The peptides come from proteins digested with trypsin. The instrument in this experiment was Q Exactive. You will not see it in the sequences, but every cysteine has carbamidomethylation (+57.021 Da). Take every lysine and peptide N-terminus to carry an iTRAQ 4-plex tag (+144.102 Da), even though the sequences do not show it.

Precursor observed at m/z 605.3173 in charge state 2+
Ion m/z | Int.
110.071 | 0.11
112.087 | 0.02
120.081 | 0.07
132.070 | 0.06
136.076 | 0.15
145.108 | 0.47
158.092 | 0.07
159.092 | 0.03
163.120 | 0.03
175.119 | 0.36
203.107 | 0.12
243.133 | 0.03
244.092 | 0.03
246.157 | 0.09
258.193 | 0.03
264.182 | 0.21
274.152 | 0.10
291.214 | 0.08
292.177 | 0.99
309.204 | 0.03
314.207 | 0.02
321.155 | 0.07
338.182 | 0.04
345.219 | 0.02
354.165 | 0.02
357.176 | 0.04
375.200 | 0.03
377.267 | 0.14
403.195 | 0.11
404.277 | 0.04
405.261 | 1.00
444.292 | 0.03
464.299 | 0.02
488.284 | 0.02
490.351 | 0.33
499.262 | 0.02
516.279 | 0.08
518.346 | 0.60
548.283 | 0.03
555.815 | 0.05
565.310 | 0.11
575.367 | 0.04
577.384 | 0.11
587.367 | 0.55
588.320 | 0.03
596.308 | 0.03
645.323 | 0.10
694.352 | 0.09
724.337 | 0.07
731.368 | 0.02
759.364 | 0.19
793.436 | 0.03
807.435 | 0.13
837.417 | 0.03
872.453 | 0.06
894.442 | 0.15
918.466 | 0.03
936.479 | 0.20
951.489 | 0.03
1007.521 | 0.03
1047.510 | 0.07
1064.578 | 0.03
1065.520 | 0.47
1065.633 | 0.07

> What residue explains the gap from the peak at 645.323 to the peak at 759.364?
They sit 114.041 apart, and that matches asparagine (N) (residue mass 114.043).

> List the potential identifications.
EELENLYR (confidence 95%); EEIENLYR (confidence 5%)
These differ only by I and L, which have the same mass.

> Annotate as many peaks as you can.
immonium R-NH3 = 112.09, immonium Y = 136.08, cleaved tag = 145.11, y1-NH3 = 158.09, y1 = 175.12, a1 = 246.16, b1 = 274.15, y2-NH3 = 321.16, y2 = 338.18, int. LEN = 357.18, a2 = 375.20, b2 = 403.20, a3 = 488.28, b3 = 516.28, y4-NH3 = 548.28, y4 = 565.31, parent-H2O^2 = 596.31, b4 = 645.32, y5 = 694.35, a5 = 731.37, b5 = 759.36, y6 = 807.44, b6 = 872.45, y7-H2O = 918.47, y7 = 936.48